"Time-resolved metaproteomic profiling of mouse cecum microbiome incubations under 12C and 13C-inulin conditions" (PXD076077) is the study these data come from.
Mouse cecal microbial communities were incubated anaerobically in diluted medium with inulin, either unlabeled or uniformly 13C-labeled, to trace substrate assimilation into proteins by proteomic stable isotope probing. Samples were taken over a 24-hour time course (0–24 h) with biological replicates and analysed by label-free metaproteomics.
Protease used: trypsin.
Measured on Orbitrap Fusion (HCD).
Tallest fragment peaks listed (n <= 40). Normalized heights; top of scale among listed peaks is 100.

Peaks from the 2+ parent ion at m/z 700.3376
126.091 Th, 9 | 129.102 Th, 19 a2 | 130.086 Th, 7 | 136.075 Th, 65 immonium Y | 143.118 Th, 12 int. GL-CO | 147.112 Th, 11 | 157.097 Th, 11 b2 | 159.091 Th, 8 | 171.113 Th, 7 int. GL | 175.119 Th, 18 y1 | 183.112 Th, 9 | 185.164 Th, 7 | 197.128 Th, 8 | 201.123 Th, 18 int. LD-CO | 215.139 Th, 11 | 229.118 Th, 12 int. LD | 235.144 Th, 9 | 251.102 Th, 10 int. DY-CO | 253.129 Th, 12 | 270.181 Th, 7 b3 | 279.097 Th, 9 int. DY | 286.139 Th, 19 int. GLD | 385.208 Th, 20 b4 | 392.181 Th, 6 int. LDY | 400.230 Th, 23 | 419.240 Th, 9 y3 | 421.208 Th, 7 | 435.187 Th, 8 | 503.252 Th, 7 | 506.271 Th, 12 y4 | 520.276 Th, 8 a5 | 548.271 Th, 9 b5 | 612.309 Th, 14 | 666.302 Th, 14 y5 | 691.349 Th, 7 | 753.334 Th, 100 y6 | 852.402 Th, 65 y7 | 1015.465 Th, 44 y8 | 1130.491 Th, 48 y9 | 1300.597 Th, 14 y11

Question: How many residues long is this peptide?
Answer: Peptide length = 12 residues.

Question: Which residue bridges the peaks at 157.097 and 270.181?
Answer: A difference of 113.084 is observed; it matches leucine or isoleucine (L/I), residue mass 113.084.

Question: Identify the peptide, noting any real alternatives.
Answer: {"VGLDYVSC(cam)SPFR": "99%"}

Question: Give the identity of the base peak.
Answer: m/z 753.334: y6, the last 6 residues (SCSPFR), charge 1+.

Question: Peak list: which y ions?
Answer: y1, y3, y4, y5, y6, y7, y8, y9 and y11.